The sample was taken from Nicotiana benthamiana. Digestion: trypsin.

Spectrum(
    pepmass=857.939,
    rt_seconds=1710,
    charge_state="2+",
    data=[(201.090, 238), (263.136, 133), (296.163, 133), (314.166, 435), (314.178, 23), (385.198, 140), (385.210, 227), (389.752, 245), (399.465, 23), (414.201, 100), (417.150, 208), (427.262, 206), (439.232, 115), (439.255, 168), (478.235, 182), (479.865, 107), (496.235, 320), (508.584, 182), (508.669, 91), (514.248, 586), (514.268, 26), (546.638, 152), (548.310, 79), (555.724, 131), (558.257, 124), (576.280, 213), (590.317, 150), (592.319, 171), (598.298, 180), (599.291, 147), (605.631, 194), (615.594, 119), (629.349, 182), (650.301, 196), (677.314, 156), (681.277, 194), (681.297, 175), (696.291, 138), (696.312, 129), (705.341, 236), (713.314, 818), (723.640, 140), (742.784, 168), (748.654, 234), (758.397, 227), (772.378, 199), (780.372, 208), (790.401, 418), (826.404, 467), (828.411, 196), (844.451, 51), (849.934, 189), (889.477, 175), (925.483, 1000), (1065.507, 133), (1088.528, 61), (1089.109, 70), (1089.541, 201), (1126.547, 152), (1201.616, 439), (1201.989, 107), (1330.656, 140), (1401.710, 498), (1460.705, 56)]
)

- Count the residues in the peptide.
  Residues: 15.

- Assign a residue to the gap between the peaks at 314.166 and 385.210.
  The gap is 71.044, which matches alanine (A), residue mass 71.037.

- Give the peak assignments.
  598.298 (y5) | 713.314 (y6 +D) | 826.404 (y7 +I) | 925.483 (y8 +V) | 1088.528 (y9 +Y) | 1201.616 (y10 +L) | 1330.656 (y11 +E) | 1401.710 (y12 +A) | 201.090 (b2 +EA) | 314.166 (b3 +L) | 385.210 (b4 +A) | 514.248 (b5 +E) | 790.401 (b7 +LY) | 889.477 (b8 +V) | 696.291 (y6-NH3) | 592.319 (y10-H2O(2+)) | 296.163 (b3-H2O) | 496.235 (b5-H2O) | 772.378 (b7-H2O) | 414.201 (int. IDGQ)

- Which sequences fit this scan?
  EALAELYVIDGQHEK 0.99

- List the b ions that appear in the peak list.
  b2, b3, b4, b5, b7 and b8.

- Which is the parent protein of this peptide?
  Vacuolar protein sorting-associated protein 41 homolog (LOC104236485, A0A1U7X9B8, Nicotiana sylvestris), residues 545 to 559 (not unique: other genes encoding it, 1).

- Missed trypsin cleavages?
  None were missed.